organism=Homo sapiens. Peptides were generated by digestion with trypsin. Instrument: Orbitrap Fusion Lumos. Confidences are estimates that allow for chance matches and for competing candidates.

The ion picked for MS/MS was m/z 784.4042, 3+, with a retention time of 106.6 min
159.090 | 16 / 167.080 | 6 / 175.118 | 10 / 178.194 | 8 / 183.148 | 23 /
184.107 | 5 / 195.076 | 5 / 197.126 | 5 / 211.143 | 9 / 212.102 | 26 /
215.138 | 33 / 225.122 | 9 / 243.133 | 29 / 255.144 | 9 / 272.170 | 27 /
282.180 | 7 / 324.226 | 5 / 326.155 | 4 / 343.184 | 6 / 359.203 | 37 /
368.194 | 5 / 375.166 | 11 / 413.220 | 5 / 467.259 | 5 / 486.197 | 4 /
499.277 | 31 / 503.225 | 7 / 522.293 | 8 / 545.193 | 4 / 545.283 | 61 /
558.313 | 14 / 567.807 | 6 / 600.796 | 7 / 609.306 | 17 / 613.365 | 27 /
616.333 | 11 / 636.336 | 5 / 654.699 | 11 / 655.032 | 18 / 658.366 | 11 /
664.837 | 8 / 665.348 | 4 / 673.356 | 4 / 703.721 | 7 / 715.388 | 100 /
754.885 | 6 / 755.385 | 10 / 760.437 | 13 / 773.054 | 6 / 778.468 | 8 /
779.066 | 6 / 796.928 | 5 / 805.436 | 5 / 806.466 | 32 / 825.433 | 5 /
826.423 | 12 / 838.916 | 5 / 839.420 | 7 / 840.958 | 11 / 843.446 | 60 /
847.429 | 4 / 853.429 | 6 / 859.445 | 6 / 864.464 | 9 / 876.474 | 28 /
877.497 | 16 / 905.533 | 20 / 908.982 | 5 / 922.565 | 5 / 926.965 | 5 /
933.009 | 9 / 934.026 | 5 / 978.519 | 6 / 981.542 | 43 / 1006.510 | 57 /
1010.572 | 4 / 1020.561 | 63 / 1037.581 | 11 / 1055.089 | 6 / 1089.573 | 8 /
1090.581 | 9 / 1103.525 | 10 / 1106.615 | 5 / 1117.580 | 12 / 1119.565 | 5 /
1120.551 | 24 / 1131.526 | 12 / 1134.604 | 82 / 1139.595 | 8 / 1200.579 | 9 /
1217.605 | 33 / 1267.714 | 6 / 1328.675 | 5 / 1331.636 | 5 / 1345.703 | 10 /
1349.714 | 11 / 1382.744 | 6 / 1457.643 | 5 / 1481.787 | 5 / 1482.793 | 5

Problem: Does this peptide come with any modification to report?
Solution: No, there is none to report.

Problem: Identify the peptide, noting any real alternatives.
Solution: GVWRPPLVDNPNYQGIWSPR - 99%

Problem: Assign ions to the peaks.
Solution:
* 159.090 = imm W
* 175.118 = y1
* 183.148 = internal PL-CO
* 184.107 = internal NP-CO
* 211.143 = internal PL
* 212.102 = internal NP
* 255.144 = y2-NH3
* 272.170 = y2
* 359.203 = y3
* 375.166 = internal PNY
* 413.220 = y7-H2O++
* 499.277 = b4
* 503.225 = internal PNYQ
* 522.293 = internal PPLVD
* 545.283 = y4
* 567.807 = b10++
* 600.796 = y10-NH3++
* 609.306 = y10++
* 616.333 = b11++
* 636.336 = internal PPLVDN
* 658.366 = y5
* 664.837 = b12-NH3++
* 673.356 = b12++
* 715.388 = y6
* 754.885 = b13++
* 755.385 = b13++ isotope
* 778.468 = a7
* 806.466 = b7
* 825.433 = y7-H2O
* 826.423 = y7-NH3
* 838.916 = b15-NH3++
* 839.420 = b15-NH3++ isotope
* 843.446 = y7
* 847.429 = b15++
* 905.533 = b8
* 926.965 = y16++
* 1006.510 = y8
* 1020.561 = b9
* 1103.525 = y9-NH3
* 1106.615 = a10
* 1117.580 = b10-NH3
* 1120.551 = y9
* 1134.604 = b10
* 1200.579 = y10-NH3
* 1217.605 = y10
* 1328.675 = b12-NH3
* 1331.636 = y11
* 1345.703 = b12

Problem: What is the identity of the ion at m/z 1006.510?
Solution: The annotation at m/z 1006.510 is y8, which stands for the last 8 residues (YQGIWSPR), charge 1+.

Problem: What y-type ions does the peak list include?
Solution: y1, y2, y3, y4, y5, y6, y7, y8, y9, y10, y11 and y16.

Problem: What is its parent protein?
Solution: Calmegin (CLGN, O14967), residues 370 to 389.